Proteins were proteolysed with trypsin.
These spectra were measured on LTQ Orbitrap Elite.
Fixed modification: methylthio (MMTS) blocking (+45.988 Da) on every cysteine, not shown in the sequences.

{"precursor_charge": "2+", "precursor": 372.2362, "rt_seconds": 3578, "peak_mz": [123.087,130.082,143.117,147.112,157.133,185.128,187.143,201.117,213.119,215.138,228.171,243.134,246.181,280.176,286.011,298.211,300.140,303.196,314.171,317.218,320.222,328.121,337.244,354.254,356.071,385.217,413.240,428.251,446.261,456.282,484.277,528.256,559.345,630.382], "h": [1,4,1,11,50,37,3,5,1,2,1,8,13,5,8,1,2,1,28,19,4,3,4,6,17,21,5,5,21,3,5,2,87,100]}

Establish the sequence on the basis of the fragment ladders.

Converting the precursor at m/z 372.2362 (2+) to neutral mass gives 742.458 Da.

y ladder as read from the C-terminus, with water plus a proton (19.018) as the base:
y1 147.112: +128.094 = K
y2 246.181: +99.069 = V
y3 317.218: +71.037 = A
y4 446.261: +129.043 = E
y5 559.345: +113.084 = L/I
y6 630.382: +71.037 = A
Taking the last y ion from MH+ leaves 113.08 = L/I

Stepping through the b ions from the N-terminus, beginning from a proton (1.007):
b2 185.128: +184.121 = maybe A + L/I; order not shown
b3 298.211: +113.083 = L/I

Match = LALEAVK, mass (calc.) = 742.459 Da. Note that the steps do not separate L from I.

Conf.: 99%
Assignments: 147.112 [y1], 246.181 [y2], 317.218 [y3], 446.261 [y4], 559.345 [y5], 280.176 [y5^2+], 630.382 [y6], 185.128 [b2], 298.211 [b3], 228.171 [y2-H2O], 428.251 [y4-H2O], 157.133 [a2], 215.138 [internal-LE-CO], 243.134 [internal-LE], 314.171 [internal-ALE], 413.240 [internal-LEAV]